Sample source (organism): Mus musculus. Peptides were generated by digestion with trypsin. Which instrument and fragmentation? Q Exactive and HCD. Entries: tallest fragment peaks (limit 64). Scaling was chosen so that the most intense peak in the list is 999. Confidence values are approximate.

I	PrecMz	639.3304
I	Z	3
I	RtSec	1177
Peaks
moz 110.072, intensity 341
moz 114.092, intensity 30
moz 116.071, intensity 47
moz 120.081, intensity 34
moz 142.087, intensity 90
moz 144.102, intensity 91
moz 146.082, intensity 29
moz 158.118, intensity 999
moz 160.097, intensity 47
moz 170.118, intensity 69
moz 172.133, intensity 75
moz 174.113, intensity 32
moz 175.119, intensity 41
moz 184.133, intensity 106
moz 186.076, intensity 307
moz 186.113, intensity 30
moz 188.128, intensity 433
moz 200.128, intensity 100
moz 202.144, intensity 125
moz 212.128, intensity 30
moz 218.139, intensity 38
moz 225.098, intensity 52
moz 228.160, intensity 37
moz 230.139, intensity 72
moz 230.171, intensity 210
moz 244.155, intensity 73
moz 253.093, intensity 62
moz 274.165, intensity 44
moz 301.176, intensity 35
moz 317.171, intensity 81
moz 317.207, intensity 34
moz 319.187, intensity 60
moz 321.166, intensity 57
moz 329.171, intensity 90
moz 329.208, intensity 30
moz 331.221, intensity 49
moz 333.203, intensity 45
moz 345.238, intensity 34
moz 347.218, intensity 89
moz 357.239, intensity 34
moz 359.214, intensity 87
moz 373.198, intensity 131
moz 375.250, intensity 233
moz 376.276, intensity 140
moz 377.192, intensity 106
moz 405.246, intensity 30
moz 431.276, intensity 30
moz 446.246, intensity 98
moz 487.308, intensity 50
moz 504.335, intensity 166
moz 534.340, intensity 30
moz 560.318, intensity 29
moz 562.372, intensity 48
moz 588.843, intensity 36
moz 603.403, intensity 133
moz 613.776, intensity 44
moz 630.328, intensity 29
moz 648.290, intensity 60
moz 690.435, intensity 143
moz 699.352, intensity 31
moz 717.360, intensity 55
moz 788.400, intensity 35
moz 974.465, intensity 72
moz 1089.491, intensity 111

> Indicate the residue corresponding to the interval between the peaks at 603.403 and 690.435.
Spacing 87.032 -> serine (S), residue mass 87.032.

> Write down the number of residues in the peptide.
It has 14 residues.

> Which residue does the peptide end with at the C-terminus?
Lysine, symbol K.

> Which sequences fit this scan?
[TMT6plex]-ESPSSAADDHSVQK[TMT6plex], probability 0.99

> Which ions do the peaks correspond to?
| m/z | ion |
|---|---|
| 110.072 | H immonium |
| 230.171 | whole tag |
| 244.155 | y2-NH3++ |
| 331.221 | a1 |
| 359.214 | b1 |
| 376.276 | y1 |
| 405.246 | y5-H2O++ |
| 446.246 | b2 |
| 487.308 | y2-NH3 |
| 504.335 | y2 |
| 603.403 | y3 |
| 613.776 | b10++ |
| 630.328 | b4 |
| 648.290 | b11-H2O++ |
| 690.435 | y4 |
| 699.352 | b5-H2O |
| 717.360 | b5 |
| 788.400 | b6 |
| 974.465 | b8 |
| 1089.491 | b9 |

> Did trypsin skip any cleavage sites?
Zero missed sites.

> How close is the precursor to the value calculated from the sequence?
Error +0.3 ppm vs. calculated m/z 639.3302.